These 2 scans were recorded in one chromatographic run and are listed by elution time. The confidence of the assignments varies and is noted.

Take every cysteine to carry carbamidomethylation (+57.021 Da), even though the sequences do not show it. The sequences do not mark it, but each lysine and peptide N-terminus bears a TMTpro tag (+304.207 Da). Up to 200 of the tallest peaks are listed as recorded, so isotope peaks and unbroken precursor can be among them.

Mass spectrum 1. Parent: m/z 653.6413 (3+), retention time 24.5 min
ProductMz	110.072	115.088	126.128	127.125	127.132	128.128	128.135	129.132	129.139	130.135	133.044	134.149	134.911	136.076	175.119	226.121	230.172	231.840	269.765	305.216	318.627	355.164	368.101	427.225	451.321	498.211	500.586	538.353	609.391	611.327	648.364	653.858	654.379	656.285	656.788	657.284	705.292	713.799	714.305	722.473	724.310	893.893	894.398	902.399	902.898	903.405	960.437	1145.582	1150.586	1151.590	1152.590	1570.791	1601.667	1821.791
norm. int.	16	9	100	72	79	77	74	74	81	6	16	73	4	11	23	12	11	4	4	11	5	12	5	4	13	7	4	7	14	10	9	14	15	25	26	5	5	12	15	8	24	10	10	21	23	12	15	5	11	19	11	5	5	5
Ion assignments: reporter at 126.128; reporter at 127.125; reporter at 127.132; reporter at 128.128; reporter at 128.135; reporter at 129.132; reporter at 129.139; reporter at 130.135; Imm-C(cam) at 133.044; reporter at 134.149; Imm-Y at 136.076; y1 at 175.119; tag ion at 305.216; y3 at 498.211; y10++ at 656.285; y10++ iso1 at 656.788; y10++ iso2 at 657.284; y11-NH3++ at 705.292; y11++ at 713.799; y11++ iso1 at 714.305; y5 at 724.310; y7-NH3 at 960.437
Leading candidate: LDDSSCPRPECYR
Conf.: probable, 90%

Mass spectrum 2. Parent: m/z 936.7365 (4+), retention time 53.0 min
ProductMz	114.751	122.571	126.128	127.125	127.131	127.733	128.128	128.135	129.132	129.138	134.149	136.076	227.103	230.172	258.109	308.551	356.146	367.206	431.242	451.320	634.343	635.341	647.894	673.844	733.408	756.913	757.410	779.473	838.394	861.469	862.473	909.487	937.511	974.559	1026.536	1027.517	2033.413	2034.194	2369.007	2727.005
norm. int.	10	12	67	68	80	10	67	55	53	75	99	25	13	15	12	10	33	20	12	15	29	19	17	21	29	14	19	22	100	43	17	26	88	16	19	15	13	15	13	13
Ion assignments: reporter at 126.128; reporter at 127.125; reporter at 127.131; reporter at 128.128; reporter at 128.135; reporter at 129.132; reporter at 129.138; reporter at 134.149; Imm-Y at 136.076; internal PEE at 356.146; y1 at 451.320; b3 at 634.343; b3 iso1 at 635.341; b4 at 733.408; y4 at 779.473; b5 at 861.469; b5 iso1 at 862.473; b6 at 974.559
Leading candidate: DVDVQIDQEAYLPEEIAGGVEIYNGDRK
Conf.: uncertain, 60%
Other contenders: another sequence or form (uncertain, 40%)

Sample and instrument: In terms of species, the sample is from Mus musculus. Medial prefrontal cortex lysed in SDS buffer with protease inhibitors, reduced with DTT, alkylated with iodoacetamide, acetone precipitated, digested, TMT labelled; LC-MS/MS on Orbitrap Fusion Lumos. Sample details: material: medial prefrontal cortex. Proteolysis was carried out with trypsin. The instrument used was Orbitrap Fusion Lumos.